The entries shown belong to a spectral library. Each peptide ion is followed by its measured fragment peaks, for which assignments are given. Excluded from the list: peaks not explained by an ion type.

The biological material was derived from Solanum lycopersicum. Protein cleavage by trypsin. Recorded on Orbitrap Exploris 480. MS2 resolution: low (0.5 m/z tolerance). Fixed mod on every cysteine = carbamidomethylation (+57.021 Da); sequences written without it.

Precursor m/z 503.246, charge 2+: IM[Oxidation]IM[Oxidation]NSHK
745.36 100 [y6] / 261.12 67 [b2] / 632.36 50 [y5] / 284.18 47 [y2] / 746.35 37 [y6 M+1] /
485.35 37 [y4] / 374.03 34 [b3] / 147.05 27 [y1] / 892.35 25 [y7] / 446.87 22 [y7++] /
266.13 22 [y2-H2O] / 233.17 19 [a2] / 371.15 17 [y3] / 130.14 16 [y1-NH3] / 486.30 15 [y4 M+1] /
893.36 12 [y7 M+1] / 727.35 12 [y6-H2O] / 129.14 12 [y1-H2O] / 617.27 9 [b5-H2O] / 614.30 9 [y5-H2O]
How sure: near certain, 99%

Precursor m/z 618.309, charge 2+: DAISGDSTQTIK
936.47 100 [y9] / 849.47 44 [y8] / 937.49 32 [y9 M+1] / 187.03 30 [b2] / 159.04 30 [a2] /
677.33 30 [y6] / 361.13 19 [y3] / 260.22 14 [y2] / 572.30 14 [y5-H2O] / 444.05 11 [b5] /
426.14 11 [b5-H2O] / 659.30 11 [y6-H2O] / 1049.55 9 [y10] / 678.24 8 [y6 M+1] / 300.27 8 [b3] /
369.11 7 [b4-H2O]
How sure: near certain, 99%